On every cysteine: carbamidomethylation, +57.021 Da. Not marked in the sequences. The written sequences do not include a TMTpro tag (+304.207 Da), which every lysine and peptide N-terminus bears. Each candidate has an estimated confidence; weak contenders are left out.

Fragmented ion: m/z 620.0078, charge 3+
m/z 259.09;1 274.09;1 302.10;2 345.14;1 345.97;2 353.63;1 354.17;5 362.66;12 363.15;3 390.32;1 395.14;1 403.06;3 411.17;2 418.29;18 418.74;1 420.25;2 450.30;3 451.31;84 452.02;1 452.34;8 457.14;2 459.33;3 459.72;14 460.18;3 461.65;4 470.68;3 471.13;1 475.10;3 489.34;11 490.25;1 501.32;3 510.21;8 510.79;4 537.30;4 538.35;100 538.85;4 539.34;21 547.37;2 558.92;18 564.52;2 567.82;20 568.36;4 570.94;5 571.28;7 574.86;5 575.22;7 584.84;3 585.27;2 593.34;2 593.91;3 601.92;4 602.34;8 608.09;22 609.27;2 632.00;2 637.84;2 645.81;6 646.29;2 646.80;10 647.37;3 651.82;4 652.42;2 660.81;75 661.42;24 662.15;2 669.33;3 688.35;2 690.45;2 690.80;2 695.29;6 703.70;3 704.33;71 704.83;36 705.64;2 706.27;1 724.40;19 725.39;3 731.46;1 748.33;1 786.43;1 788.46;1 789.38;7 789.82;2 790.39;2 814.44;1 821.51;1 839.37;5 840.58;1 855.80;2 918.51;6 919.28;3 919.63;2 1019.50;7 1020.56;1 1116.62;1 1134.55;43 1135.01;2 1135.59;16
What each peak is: y3 2+ at 362.66; y4 2+ at 420.25; y1 at 451.31; b5 2+ at 459.72; y5 2+ at 470.68; b6 2+ at 510.21; y2 at 538.35; b2 at 547.37; b7-H2O 2+ at 558.92; b7 2+ at 567.82; b8 2+ at 660.81; b9 2+ at 704.33; y3 at 724.40; y3 iso1 at 725.39; b4 at 789.38; y4 at 839.37; b5 at 918.51; b6 at 1019.50; b6 iso1 at 1020.56; b7 at 1134.55
Suggested sequence: ELIEETDWSK 0.99
Mods: only the fixed ones
Theoretical neutral mass: 1857.0017 Da
Error: -0.1 ppm
Matched intensity: 59%
Cleavages seen: 7 of 9
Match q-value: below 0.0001
Protein match: Radical SAM protein required for addition of adenosine to hopane skeleton, HpnH (KY5_7139, A0A291QKV4)
Neutral mass: 1857.002 Da

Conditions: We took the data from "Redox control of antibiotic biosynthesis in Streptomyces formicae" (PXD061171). Organism of origin: Streptomyces formicae. Sample conditions: material: whole-cell biomass; medium: SFM agar; time: 5 days growth. Protease: trypsin. Which instrument and fragmentation? Orbitrap Eclipse and CID. Fragment m/z values are accurate only to about 0.5.